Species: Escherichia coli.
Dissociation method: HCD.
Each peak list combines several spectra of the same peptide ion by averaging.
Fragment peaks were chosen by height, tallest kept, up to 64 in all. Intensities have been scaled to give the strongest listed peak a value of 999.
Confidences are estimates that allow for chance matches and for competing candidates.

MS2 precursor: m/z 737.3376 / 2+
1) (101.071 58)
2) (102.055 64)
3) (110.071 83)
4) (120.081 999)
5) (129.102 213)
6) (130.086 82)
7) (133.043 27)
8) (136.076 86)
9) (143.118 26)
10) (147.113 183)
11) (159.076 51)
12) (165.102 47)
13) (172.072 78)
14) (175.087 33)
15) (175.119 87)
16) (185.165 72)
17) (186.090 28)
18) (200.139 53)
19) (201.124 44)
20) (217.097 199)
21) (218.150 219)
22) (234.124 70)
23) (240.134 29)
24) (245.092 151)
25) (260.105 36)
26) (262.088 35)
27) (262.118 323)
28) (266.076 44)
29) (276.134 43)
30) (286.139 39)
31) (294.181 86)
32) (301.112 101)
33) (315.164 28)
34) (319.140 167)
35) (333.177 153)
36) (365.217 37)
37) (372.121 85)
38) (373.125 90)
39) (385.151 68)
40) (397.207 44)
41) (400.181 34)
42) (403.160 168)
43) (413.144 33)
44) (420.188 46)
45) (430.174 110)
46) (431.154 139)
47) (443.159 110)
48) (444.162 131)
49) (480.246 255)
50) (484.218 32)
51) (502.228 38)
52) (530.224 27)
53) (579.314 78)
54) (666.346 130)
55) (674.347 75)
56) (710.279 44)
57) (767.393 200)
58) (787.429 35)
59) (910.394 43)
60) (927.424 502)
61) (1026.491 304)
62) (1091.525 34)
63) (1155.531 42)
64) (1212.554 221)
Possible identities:
#1 FNGEVC[Carbamidomethyl]TSVFDAK (secure, 99%)
Modifications: carbamidomethylation on C6; Calculated monoisotopic mass: 1472.6606 Da; Backbone bonds with an ion: 11 of 12; Taxon: Escherichia coli
Peak identities:
102.055	imm(E)
120.081	imm(F)
129.102	y1-H2O
130.086	y1-NH3
133.043	imm(C(cam))
147.113	y1
172.072	internal NG
200.139	y2-H2O
201.124	y2-NH3
218.150	y2
234.124	a2
245.092	b2-NH3
260.105	internal VC[Carbamidomethyl]
262.088	internal C[Carbamidomethyl]T
262.118	b2
286.139	internal GEV
301.112	internal NGE
315.164	y3-H2O
319.140	b3
333.177	y3
400.181	internal NGEV
430.174	b4-H2O
431.154	b4-NH3
480.246	y4
530.224	b5-NH3
579.314	y5
666.346	y6
767.393	y7
910.394	y8-NH3
927.424	y8
1026.491	y9
1155.531	y10
1212.554	y11